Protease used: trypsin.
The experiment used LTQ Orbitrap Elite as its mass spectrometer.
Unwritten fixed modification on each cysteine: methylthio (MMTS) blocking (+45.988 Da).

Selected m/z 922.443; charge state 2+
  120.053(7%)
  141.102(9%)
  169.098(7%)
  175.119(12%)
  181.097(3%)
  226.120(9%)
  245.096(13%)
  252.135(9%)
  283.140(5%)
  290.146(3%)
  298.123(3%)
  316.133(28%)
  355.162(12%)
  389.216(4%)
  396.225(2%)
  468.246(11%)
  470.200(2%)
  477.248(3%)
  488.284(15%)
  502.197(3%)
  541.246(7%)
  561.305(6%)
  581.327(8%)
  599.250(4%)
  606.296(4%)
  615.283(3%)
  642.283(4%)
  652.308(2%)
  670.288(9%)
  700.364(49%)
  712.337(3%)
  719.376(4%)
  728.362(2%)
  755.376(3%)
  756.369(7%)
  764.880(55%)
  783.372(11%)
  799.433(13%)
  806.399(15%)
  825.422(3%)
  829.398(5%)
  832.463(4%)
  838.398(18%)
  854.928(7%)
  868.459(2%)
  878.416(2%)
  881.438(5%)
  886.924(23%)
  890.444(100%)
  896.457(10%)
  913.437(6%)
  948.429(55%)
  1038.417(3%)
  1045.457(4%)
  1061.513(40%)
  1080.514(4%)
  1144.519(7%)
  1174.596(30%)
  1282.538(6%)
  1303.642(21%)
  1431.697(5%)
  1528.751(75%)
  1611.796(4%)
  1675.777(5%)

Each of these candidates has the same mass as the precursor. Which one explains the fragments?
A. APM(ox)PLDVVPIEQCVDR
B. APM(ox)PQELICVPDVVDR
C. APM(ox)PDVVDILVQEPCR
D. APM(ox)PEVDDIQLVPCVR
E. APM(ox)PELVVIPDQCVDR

B fits best. Matched ions (b and y): 11 for A, 24 for B, 9 for C, 9 for D and 11 for E.

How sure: high
Peak labels: 141.102 is a2, 169.098 is b2, 175.119 is y1, 226.120 is internal-PQ, 245.096 is internal-PM(ox), 252.135 is b3-CH4SO, 290.146 is y2, 298.123 is b3-H2O, 316.133 is b3, 355.162 is internal-PQE, 389.216 is y3, 468.246 is internal-PQEL, 477.248 is b5-CH4SO, 488.284 is y4, 502.197 is internal-M(ox)PQE, 541.246 is b5, 581.327 is internal-PQELI, 599.250 is internal-PM(ox)PQE, 670.288 is b6, 700.364 is y6, 712.337 is internal-PM(ox)PQEL, 719.376 is b7-CH4SO, 755.376 is a7, 756.369 is y13-NH3^2+, 764.880 is y13^2+, 783.372 is b7, 799.433 is y7, 806.399 is y14-CH4SO^2+, 829.398 is y14-H2O^2+, 832.463 is b8-CH4SO, 838.398 is y14^2+, 854.928 is y15-CH4SO^2+, 868.459 is a8, 878.416 is y15-NH3^2+, 886.924 is y15^2+, 890.444 is p-CH4SO^2+, 896.457 is b8, 913.437 is p-H2O^2+, 948.429 is y8, 1045.457 is b9, 1061.513 is y9, 1144.519 is b10, 1174.596 is y10, 1303.642 is y11, 1431.697 is y12, 1528.751 is y13, 1611.796 is y14-CH4SO, 1675.777 is y14